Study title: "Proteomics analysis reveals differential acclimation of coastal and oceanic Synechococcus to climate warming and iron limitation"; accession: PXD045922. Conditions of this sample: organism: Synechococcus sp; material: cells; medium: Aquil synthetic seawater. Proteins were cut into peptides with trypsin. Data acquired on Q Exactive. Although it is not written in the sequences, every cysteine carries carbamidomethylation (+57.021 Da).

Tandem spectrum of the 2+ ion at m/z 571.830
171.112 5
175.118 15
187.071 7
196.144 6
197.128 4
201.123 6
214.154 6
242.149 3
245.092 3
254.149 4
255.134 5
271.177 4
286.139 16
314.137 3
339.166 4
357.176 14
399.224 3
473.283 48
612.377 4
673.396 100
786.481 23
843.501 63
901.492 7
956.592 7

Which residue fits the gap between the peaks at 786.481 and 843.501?
The difference is 57.020, which corresponds to glycine (G), residue mass 57.021.

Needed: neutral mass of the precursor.
1141.645 Da, i.e. (m/z − 1.00728) × 2.

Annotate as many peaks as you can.
171.112,internal LG
175.118,y1
187.071,b2
201.123,internal TV
214.154,internal QI-CO
242.149,internal QI
271.177,y2-NH3
286.139,internal DLG
339.166,b4-H2O
357.176,b4
399.224,internal DLGL
473.283,y4
673.396,y6
786.481,y7
843.501,y8
956.592,y9

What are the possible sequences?
ADLGLTVGQIR
Assignment confidence: 99%
Could also be: -

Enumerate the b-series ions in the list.
b2 and b4.